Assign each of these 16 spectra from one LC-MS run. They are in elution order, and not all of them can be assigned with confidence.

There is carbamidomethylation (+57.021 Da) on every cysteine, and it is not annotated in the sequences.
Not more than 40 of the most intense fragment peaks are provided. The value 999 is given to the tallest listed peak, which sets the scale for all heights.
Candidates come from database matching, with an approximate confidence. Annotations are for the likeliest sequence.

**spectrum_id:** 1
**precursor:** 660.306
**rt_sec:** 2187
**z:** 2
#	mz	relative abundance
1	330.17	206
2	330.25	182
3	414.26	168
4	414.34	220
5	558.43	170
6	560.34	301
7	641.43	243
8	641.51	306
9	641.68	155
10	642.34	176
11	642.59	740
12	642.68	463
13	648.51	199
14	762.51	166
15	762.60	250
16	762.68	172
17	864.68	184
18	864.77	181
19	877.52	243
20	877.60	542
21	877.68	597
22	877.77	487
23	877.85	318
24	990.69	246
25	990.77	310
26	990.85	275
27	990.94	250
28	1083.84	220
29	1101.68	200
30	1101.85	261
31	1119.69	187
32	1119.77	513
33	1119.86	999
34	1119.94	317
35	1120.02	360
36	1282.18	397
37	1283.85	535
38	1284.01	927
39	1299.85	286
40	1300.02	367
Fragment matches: 330.25 [b3+] | 558.43 [b5+] | 648.51 [y6+] | 762.60 [y7+] | 877.68 [y8+] | 990.77 [y9+] | 1101.85 [y10-H2O+] | 1119.86 [y10+]
Best candidate: TVEIDNTDAEGR
Estimated probability: 90%
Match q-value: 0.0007
Measured neutral mass: 1318.597 Da
Stretches of unproven order: T1-V2, T7-R12

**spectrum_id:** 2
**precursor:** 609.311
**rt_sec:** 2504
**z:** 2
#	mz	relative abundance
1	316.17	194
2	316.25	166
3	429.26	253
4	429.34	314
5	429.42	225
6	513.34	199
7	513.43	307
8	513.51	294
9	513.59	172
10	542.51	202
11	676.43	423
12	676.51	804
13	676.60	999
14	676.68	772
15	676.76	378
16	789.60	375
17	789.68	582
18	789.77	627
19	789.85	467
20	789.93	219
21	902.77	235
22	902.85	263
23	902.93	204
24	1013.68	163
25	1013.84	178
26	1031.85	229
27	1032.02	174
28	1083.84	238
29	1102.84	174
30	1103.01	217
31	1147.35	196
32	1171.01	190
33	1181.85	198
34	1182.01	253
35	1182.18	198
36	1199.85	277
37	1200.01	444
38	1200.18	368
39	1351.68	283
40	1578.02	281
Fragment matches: 316.17 [b3+] | 429.34 [b4+] | 513.43 [y5+] | 542.51 [b5+] | 676.60 [y6+] | 789.77 [y7+] | 902.85 [y8+] | 1013.84 [y9-H2O+] | 1031.85 [y9+] | 1103.01 [y10+]
Best candidate: DAELIYGHTAK
Estimated probability: 90%
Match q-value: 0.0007
Measured neutral mass: 1216.607 Da
Stretches of unproven order: G7-K11

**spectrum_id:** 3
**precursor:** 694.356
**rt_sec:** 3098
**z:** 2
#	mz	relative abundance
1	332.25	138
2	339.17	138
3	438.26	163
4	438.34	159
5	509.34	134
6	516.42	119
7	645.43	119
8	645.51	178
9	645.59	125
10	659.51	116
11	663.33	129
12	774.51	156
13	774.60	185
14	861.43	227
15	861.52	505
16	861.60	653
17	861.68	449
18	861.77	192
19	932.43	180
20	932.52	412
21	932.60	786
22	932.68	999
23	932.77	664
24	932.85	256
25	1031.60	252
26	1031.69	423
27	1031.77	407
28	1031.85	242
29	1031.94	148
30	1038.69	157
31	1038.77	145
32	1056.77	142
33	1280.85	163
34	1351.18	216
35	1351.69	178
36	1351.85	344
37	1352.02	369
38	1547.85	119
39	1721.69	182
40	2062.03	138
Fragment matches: 332.25 [y3+] | 339.17 [b3-H2O+] | 438.26 [b4-H2O+] | 509.34 [b5-H2O+] | 516.42 [y5+] | 645.51 [y6+] | 774.60 [y7+] | 861.60 [y8+] | 932.68 [y9+] | 1031.69 [y10+] | 1038.69 [b10-H2O+] | 1056.77 [b10+]
Best candidate: ENIVASEEAINAK
Estimated probability: 90%
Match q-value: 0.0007
Measured neutral mass: 1386.697 Da
Stretches of unproven order: E1-I3, A9-I10, N11-K13

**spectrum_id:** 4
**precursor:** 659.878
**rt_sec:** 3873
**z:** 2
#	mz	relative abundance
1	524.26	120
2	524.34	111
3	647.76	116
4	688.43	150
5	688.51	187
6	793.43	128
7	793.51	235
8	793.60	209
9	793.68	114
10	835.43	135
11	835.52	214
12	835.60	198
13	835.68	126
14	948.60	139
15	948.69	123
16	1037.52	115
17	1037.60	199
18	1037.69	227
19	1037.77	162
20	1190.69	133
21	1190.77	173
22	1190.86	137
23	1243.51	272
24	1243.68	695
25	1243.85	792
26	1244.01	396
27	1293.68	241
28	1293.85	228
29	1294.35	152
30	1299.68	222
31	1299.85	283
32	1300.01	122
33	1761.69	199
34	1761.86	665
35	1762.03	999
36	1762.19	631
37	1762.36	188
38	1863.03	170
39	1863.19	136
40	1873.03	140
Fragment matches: 688.43 [b7+ or y8+] | 835.52 [y9+] | 948.60 [y10+] | 1190.77 [y13+]
Best candidate: KGNALFGIGVASGK
Estimated probability: 90%
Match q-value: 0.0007
Measured neutral mass: 1317.741 Da
Stretches of unproven order: G2-A4, F6-K14

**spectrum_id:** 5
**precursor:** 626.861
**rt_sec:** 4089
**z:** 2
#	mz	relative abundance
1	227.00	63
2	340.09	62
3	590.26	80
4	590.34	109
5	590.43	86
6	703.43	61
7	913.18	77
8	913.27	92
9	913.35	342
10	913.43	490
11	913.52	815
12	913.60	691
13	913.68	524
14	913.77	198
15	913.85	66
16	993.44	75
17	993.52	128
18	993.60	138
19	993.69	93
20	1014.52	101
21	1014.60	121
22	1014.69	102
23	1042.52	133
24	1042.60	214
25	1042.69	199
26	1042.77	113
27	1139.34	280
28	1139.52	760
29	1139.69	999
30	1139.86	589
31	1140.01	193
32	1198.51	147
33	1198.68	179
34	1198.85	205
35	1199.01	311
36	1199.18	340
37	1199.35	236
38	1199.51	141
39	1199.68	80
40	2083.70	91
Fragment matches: 340.09 [b3+] | 590.34 [y5+] | 703.43 [y6+] | 913.52 [y8+] | 993.60 [b9+] | 1042.60 [y9+] | 1139.69 [y10+]
Best candidate: IPEPLINSEIK
Estimated probability: 99%
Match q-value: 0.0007
Measured neutral mass: 1251.707 Da
Stretches of unproven order: P4-L5, N7-E9, I10-K11

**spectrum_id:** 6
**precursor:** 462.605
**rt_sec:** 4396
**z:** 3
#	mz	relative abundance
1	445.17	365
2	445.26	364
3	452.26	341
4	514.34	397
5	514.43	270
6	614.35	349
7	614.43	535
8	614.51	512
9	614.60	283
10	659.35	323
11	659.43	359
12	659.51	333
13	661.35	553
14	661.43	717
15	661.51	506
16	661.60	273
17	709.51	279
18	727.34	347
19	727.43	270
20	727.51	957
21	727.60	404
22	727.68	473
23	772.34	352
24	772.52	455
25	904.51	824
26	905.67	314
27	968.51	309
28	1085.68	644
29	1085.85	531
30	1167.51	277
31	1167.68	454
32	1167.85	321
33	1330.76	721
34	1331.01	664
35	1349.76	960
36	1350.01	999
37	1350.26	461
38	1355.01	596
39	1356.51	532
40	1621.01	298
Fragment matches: 614.43 [y6+] | 659.43 [b7+] | 709.51 [y7-H2O+] | 727.51 [y7+] | 772.52 [b8+] | 1085.68 [b11+]
Best candidate: IGNSSTVLTLVGPK
Estimated probability: 60%
Measured neutral mass: 1384.793 Da

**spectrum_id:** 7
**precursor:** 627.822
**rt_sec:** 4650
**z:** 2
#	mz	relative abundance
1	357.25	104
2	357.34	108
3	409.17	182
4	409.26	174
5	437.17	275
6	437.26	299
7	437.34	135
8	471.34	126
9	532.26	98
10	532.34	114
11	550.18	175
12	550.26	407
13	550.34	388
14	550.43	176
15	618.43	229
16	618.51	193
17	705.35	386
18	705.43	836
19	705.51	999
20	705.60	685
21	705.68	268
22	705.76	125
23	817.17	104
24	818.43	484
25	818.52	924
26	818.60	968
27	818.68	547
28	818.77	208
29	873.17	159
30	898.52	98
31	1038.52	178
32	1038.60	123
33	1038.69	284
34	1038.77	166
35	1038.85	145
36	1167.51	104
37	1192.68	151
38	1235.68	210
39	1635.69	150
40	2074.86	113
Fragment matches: 357.34 [y3+] | 409.17 [a4+] | 437.26 [b4+] | 471.34 [y4+] | 532.34 [b5-H2O+] | 550.26 [b5+] | 618.43 [y5+] | 705.51 [y6+] | 818.60 [y7+] | 898.52 [b8+] | 1038.69 [y9+]
Best candidate: DTGYISFNPLK
Estimated probability: 99%
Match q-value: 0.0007
Measured neutral mass: 1253.629 Da
Stretches of unproven order: D1-T2, G3-Y4, P9-K11

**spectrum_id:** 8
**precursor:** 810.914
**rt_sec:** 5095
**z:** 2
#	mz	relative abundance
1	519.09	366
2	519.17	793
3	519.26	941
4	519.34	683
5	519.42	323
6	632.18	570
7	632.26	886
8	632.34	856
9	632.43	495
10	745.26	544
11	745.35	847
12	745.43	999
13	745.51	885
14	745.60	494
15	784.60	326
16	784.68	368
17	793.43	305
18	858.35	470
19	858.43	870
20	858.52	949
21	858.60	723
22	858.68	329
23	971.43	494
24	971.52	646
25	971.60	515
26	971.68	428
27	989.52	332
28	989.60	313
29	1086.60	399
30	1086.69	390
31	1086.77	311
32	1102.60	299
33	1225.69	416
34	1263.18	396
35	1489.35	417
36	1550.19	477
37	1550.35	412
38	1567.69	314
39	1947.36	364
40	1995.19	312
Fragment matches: 519.26 [y5+] | 632.26 [y6+] | 745.43 [y7+] | 858.52 [y8+] | 971.52 [y9+] | 989.52 [b8+] | 1086.60 [y10+] | 1102.60 [b9+]
Best candidate: EQNYDLLLIDTAGR
Estimated probability: 90%
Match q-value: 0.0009
Measured neutral mass: 1619.813 Da
Stretches of unproven order: E1-Y4, D10-R14

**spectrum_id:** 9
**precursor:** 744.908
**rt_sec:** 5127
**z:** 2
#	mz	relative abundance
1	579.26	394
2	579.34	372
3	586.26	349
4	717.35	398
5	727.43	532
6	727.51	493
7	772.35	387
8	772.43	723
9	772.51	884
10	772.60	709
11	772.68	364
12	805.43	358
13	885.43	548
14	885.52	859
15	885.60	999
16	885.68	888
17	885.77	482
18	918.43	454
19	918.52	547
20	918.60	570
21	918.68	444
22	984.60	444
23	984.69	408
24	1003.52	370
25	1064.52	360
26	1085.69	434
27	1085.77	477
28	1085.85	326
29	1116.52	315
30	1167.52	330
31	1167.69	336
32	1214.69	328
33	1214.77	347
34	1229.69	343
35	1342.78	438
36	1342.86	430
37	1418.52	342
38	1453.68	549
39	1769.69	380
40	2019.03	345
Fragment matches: 586.26 [b5-H2O+] | 717.35 [b6+] | 772.51 [y7+] | 885.60 [y8+] | 984.60 [y9+] | 1003.52 [b9+] | 1085.77 [y10+] | 1116.52 [b10+] | 1214.77 [y11+] | 1229.69 [b11+] | 1342.78 [b12+]
Best candidate: NCETVLSQAILLK
Estimated probability: 99%
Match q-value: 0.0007
Measured neutral mass: 1487.801 Da
Stretches of unproven order: N1-C2, S7-A9

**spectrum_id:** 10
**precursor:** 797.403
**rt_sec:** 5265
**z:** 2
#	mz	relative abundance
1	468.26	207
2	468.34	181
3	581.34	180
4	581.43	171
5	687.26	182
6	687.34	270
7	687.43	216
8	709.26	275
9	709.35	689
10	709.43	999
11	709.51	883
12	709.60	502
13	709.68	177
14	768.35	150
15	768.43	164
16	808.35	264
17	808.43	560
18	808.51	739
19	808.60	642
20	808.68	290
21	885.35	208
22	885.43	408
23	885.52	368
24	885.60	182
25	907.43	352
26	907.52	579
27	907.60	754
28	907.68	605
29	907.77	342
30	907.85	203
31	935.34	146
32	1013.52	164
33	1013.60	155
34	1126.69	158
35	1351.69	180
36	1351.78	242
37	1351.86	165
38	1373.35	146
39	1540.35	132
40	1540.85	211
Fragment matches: 468.26 [y4+] | 581.34 [y5+] | 687.34 [b6+] | 709.43 [y7+] | 768.43 [b7-H2O+] | 808.51 [y8+] | 885.43 [b8+] | 907.60 [y9+] | 1013.52 [b10+] | 1126.69 [b11+] | 1351.78 [y13+]
Best candidate: LEDDDVVVGAISSFK
Estimated probability: 90%
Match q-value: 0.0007
Measured neutral mass: 1592.791 Da
Stretches of unproven order: L1-E2, D3-V6, G9-A10, S12-K15

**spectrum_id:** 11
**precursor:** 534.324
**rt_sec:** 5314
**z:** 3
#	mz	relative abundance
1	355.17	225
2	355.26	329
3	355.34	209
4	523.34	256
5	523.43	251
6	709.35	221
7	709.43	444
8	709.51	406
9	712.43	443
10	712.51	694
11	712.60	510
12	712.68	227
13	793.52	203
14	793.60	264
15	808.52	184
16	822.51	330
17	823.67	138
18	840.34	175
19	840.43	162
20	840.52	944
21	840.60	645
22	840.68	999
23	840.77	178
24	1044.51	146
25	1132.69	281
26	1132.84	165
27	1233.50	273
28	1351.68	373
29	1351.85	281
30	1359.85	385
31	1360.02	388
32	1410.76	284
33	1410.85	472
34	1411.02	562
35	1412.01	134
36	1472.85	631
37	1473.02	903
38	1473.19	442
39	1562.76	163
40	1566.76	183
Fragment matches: 355.26 [y5++] | 523.34 [y4+] | 709.43 [y5+] | 793.60 [b7+] | 808.52 [y6+] | 1132.69 [y9+] | 1360.02 [y11+] | 1473.02 [y12+]
Best candidate: KLNIPLNVWTFKK
Estimated probability: 90%
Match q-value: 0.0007
Measured neutral mass: 1599.950 Da
Stretches of unproven order: N3-I4, P5-N7, T10-K13

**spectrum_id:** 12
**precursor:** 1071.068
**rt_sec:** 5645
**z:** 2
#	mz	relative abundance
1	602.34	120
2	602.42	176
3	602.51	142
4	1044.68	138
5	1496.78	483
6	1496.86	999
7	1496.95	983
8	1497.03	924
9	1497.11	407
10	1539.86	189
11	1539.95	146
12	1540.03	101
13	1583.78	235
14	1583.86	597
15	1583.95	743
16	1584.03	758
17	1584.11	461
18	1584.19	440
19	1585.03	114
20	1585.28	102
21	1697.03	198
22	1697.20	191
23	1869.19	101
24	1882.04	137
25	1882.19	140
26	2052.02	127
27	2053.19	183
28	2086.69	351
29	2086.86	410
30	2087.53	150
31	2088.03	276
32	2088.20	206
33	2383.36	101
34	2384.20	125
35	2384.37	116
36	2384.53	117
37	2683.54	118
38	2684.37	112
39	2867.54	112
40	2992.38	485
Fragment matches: 602.42 [y5+] | 1496.86 [y13+] | 1539.86 [b14+] | 1584.03 [y14+] | 1697.03 [y15+] | 1882.19 [b17+] | 2053.19 [y18-NH3+]
Best candidate: AEMIISPQNDQQAITQLIK
Estimated probability: 90%
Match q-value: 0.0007
Measured neutral mass: 2140.121 Da
Stretches of unproven order: A1-I4, P7-I14, T15-L17, I18-K19

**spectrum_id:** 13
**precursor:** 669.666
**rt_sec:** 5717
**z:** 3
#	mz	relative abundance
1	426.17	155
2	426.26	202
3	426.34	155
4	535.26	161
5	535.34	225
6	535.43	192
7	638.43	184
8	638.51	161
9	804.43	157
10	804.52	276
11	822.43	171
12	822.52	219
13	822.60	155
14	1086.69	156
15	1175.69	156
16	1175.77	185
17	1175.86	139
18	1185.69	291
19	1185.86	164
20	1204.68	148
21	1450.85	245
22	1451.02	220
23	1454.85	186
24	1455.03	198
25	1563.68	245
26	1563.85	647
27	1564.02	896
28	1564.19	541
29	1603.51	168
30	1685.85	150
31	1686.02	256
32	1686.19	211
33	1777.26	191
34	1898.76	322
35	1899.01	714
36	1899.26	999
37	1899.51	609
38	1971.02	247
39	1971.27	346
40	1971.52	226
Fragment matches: 426.26 [b4+] | 535.34 [y5+] | 638.43 [b6+] | 804.52 [y8-H2O+] | 822.52 [y8+] | 1086.69 [b10+] | 1185.69 [b11+] | 1204.68 [y12-H2O+] | 1454.85 [b14-H2O+] | 1686.02 [b17+]
Best candidate: DPNVIVFGEDVGTEGGVFR
Estimated probability: 90%
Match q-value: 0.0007
Measured neutral mass: 2005.976 Da
Stretches of unproven order: D1-V4, I5-V6, F7-D10, G12-E14, G15-V17, F18-R19

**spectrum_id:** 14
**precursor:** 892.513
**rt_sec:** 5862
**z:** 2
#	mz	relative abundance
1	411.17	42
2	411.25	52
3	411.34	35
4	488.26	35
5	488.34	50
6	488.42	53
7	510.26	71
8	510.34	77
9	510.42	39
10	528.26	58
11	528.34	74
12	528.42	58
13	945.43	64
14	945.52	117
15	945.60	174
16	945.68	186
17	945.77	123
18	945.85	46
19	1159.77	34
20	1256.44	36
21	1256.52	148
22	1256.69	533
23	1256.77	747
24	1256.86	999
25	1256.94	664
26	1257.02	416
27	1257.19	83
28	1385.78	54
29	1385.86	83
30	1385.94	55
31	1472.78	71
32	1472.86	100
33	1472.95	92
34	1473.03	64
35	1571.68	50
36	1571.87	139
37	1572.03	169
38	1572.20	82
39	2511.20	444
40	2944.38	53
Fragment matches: 488.42 [y4+] | 510.34 [b5-H2O+] | 528.34 [b5+] | 945.68 [y8+] | 1159.77 [y10+] | 1256.86 [y11+] | 1385.86 [y12+] | 1472.86 [y13+] | 1572.03 [y14+]
Best candidate: VLVSEPTIDQTISILR
Estimated probability: 90%
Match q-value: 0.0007
Measured neutral mass: 1783.011 Da
Stretches of unproven order: V1-L2, T7-I8, D9-I12, S13-R16

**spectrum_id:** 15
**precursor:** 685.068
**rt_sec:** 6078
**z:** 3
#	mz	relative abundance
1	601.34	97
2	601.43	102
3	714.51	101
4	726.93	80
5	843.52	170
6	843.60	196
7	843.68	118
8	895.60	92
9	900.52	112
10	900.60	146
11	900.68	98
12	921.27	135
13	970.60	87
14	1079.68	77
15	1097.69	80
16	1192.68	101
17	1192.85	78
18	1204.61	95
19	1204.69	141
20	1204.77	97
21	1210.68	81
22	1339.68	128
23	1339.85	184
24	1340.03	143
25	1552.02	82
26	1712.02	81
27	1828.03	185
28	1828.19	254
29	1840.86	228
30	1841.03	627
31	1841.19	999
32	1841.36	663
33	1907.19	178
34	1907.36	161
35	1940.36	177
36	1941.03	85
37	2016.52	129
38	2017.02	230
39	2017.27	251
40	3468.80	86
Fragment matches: 601.43 [y5+] | 714.51 [y6+] | 726.93 [b13++] | 843.60 [y7+] | 921.27 [y16++] | 970.60 [y17++] | 1079.68 [b10-H2O+] | 1097.69 [b10+] | 1192.68 [b11-H2O+] | 1210.68 [b11+] | 1339.85 [b12+] | 1552.02 [b14+] | 1712.02 [y15+] | 1841.19 [y16+] | 1907.19 [b17+] | 1940.36 [y17+]
Best candidate: IVESRPINSTLELVEIIK
Estimated probability: 99%
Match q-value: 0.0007
Measured neutral mass: 2052.182 Da
Stretches of unproven order: S4-T10, E15-I17

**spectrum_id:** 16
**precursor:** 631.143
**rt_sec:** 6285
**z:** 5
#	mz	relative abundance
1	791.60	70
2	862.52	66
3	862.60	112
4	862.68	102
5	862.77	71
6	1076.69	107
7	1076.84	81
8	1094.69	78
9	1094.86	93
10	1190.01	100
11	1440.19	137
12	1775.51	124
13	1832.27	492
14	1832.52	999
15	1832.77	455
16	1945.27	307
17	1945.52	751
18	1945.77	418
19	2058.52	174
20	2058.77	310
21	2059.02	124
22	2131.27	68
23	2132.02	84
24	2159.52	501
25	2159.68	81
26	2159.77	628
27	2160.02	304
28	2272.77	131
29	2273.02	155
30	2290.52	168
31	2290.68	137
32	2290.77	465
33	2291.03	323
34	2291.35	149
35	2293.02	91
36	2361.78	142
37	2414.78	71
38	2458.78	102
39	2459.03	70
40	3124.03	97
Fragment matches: 791.60 [b7+] | 862.60 [b8+] | 1076.69 [b10-H2O+] | 1094.86 [b10+] | 1190.01 [b11-H2O+] | 1440.19 [b27++] | 1832.27 [y17+] | 1945.52 [y18+] | 2058.52 [y19+] | 2159.52 [y20+] | 2290.52 [y21+] | 2361.78 [y22+] | 2414.78 [y23-H2O+]
Best candidate: TRVSFEAAMTLLGGHAQYLKPGELHLGVR
Estimated probability: 90%
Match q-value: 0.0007
Measured neutral mass: 3150.679 Da
Stretches of unproven order: T1-A7, G13-G27, V28-R29

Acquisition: Species listed for the study: Mycoplasmoides genitalium G37 and Mycoplasma mycoides subsp. capri str. GM12. The study tests whether the surface protein hexosylation system, which uses hexoses cleaved from exogenous oligosaccharides, is conserved in minimal-genome mycoplasmas, including the synthetic minimal bacterium JCVI-Syn3A. Membrane-enriched proteins were digested and analysed by LC-MS/MS to find hexosylated peptides and sites. Sample conditions: strain: JCVI-Syn3A; material: membrane-enriched cell fraction; genotype: synthetic minimal genome; medium: SP4 medium with 3 mg/mL maltose; time: stationary phase; extract: trypsin/Lys-C digest, C18 cleanup. Digestion enzyme: trypsin. Spectra were acquired on LTQ Orbitrap Velos Pro. The fragment scans are low resolution (about ±0.5 m/z).